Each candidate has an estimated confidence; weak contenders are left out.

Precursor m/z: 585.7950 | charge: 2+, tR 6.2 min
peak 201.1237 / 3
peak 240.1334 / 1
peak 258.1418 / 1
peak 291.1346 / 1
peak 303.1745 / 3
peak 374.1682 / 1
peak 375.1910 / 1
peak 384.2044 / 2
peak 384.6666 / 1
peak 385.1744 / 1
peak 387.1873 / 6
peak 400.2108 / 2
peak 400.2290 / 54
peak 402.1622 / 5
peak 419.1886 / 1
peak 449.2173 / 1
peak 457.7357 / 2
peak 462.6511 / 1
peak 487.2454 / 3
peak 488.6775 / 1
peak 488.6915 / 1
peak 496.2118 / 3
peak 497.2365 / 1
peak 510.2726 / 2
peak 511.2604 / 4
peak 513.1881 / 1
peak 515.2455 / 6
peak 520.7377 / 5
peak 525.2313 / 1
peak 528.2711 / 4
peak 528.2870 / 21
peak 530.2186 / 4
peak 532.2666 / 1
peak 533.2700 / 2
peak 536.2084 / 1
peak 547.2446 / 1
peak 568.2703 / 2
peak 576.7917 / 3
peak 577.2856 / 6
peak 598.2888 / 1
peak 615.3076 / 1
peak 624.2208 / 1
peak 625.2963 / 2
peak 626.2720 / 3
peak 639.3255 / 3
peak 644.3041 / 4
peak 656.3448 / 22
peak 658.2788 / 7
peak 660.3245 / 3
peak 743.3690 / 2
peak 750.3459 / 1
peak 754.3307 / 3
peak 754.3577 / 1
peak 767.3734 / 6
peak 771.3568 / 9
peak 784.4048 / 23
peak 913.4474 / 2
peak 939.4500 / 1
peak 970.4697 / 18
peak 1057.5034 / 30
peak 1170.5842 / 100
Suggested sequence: ISGEQQQPAGR (secure, 99%)
Modifications: none | Chemical formula: C47H79N17O18 | Bonds covered: 9 of 10 | Protein match: Carboxylic acid transporter protein homolog (JEN1, P36035)
Fragment matches:
peak 201.1237 / 3 = b2
peak 240.1334 / 1 = b3-H2O
peak 258.1418 / 1 = b3
peak 291.1346 / 1 = unknown
peak 303.1745 / 3 = y3
peak 374.1682 / 1 = unknown
peak 375.1910 / 1 = unknown
peak 384.2044 / 2 = unknown
peak 384.6666 / 1 = unknown
peak 385.1744 / 1 = unknown
peak 387.1873 / 6 = b4
peak 400.2108 / 2 = unknown
peak 400.2290 / 54 = y4
peak 402.1622 / 5 = internal SGEQ
peak 419.1886 / 1 = unknown
peak 449.2173 / 1 = unknown
peak 457.7357 / 2 = unknown
peak 462.6511 / 1 = unknown
peak 487.2454 / 3 = unknown
peak 488.6775 / 1 = unknown
peak 488.6915 / 1 = unknown
peak 496.2118 / 3 = unknown
peak 497.2365 / 1 = b5-H2O
peak 510.2726 / 2 = unknown
peak 511.2604 / 4 = y5-NH3
peak 513.1881 / 1 = unknown
peak 515.2455 / 6 = b5
peak 520.7377 / 5 = y10-NH3++
peak 525.2313 / 1 = unknown
peak 528.2711 / 4 = unknown
peak 528.2870 / 21 = y5
peak 530.2186 / 4 = unknown
peak 532.2666 / 1 = unknown
peak 533.2700 / 2 = unknown
peak 536.2084 / 1 = unknown
peak 547.2446 / 1 = unknown
peak 568.2703 / 2 = unknown
peak 576.7917 / 3 = p-H2O++
peak 577.2856 / 6 = p-NH3++
peak 598.2888 / 1 = unknown
peak 615.3076 / 1 = unknown
peak 624.2208 / 1 = unknown
peak 625.2963 / 2 = b6-H2O
peak 626.2720 / 3 = b6-NH3
peak 639.3255 / 3 = y6-NH3
peak 644.3041 / 4 = unknown
peak 656.3448 / 22 = y6
peak 658.2788 / 7 = unknown
peak 660.3245 / 3 = unknown
peak 743.3690 / 2 = a7
peak 750.3459 / 1 = unknown
peak 754.3307 / 3 = b7-NH3
peak 754.3577 / 1 = unknown
peak 767.3734 / 6 = y7-NH3
peak 771.3568 / 9 = b7
peak 784.4048 / 23 = y7
peak 913.4474 / 2 = y8
peak 939.4500 / 1 = b9
peak 970.4697 / 18 = y9
peak 1057.5034 / 30 = y10
peak 1170.5842 / 100 = p

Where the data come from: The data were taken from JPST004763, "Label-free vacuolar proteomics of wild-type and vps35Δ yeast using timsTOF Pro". The material is from Saccharomyces cerevisiae. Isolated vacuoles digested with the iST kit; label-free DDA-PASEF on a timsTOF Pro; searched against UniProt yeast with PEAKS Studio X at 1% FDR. The sample: strain: BY4741; material: isolated vacuoles; genotype: vps35 deletion; time: stationary phase. Digestion enzyme: trypsin. Data acquired on timsTOF Pro.